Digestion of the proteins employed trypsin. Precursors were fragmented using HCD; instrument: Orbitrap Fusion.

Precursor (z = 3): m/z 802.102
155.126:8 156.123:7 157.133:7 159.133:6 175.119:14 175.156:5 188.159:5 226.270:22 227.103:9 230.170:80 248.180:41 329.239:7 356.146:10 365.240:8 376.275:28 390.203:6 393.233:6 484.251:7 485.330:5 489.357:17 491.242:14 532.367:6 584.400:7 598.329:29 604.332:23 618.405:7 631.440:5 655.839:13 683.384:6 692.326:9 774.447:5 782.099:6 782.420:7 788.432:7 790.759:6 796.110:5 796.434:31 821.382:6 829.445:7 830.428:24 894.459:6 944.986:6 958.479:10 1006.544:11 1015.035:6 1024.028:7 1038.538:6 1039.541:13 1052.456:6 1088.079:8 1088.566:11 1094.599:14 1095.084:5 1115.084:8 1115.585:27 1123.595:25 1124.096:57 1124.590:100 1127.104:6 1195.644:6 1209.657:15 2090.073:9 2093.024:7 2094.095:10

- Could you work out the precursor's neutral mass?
  Using (m/z − 1.00728) × 3, the mass is 2403.284 Da.

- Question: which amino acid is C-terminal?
  K (lysine).

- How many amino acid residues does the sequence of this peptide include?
  Length: 13 residues.

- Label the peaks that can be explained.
  376.28 y1 +K(+229.16)
489.36 y2 +I
618.41 y3 +E
1039.54 y6 +YEE
1195.64 y7 +R
598.33 y7++
655.84 y8++ +D
1006.54 y12++
393.23 b1 +(+229.16)-Y
1209.66 b6
683.38 b7++ +R
829.45 b9++ +YE
958.48 b11++ +EE
1015.04 b12++ +I
365.24 a1
796.11 parent-H2O+++
796.43 parent-NH3+++
230.17 tag ion

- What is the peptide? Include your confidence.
  * (+229.16)-YSQK(+229.16)EDRYEEEIK(+229.16) [0.99]

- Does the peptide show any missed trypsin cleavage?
  The peptide has 2, after K4 and R7.